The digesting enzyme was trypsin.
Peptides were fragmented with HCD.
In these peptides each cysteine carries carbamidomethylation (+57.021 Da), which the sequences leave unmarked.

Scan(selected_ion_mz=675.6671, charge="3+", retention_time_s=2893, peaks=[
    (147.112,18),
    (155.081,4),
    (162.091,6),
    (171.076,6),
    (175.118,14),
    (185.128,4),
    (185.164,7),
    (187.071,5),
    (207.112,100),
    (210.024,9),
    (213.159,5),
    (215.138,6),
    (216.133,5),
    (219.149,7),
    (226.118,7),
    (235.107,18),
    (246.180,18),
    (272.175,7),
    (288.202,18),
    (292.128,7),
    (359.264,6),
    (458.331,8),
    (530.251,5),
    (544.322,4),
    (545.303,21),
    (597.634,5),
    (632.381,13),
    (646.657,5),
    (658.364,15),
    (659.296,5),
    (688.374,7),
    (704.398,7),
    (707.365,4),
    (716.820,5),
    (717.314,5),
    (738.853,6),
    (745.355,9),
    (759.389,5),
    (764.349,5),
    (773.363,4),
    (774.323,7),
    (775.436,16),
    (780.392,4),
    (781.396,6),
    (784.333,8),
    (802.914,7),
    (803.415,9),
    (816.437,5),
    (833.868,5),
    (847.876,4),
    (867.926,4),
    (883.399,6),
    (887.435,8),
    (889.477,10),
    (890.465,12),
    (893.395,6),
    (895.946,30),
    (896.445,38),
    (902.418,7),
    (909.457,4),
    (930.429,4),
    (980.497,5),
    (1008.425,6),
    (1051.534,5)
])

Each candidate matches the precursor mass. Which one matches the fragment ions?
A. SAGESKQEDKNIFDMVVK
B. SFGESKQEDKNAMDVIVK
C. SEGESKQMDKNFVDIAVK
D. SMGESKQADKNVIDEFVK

Which one? B, SFGESKQEDKNAMDVIVK.

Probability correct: 99%
Explained peaks: a2 = 207.112, y16++ isotope = 896.445, y16++ = 895.946, y2 = 246.180, b2 = 235.107, y1 = 147.112, y7 = 775.436, y8 = 889.477, y14++ isotope = 803.415, y16-NH3++ = 887.435, b14++ = 784.333, y4 = 458.331, int VI-CO = 185.164, y6 = 704.398, b3 = 292.128, y14++ = 802.914, b9 = 1008.425, y3 = 359.264, b8 = 893.395, int GE = 187.071, b15++ = 833.868, y16+++ = 597.634, int SK = 216.133, int VI = 213.159, y17+++ = 646.657, b7 = 764.349